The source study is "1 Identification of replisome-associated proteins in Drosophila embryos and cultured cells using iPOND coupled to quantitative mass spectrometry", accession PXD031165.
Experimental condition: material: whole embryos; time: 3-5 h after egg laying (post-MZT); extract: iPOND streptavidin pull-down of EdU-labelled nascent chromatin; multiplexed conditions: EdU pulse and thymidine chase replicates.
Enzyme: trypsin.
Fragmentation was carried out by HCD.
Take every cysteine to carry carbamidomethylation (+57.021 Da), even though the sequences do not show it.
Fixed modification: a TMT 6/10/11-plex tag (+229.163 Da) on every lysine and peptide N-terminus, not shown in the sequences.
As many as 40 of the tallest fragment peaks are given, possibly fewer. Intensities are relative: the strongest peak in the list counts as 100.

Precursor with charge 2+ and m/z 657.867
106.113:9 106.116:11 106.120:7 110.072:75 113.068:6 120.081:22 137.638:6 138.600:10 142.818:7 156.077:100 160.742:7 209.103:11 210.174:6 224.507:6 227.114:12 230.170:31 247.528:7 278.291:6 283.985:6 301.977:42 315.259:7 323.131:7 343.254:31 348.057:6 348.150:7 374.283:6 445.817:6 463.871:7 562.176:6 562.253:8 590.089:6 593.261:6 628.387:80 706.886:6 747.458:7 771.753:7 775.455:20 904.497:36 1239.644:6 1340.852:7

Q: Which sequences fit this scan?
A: LLGDFELAAH (confidence 0.99)

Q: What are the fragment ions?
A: 156.077 y1+, 227.114 y2+, 343.254 b1+, 628.387 b4+, 775.455 b5+, 904.497 b6+, 209.103 y2-H2O+, 315.259 a1+, 747.458 a5+, 110.072 immonium H, 120.081 immonium F, 230.170 intact tag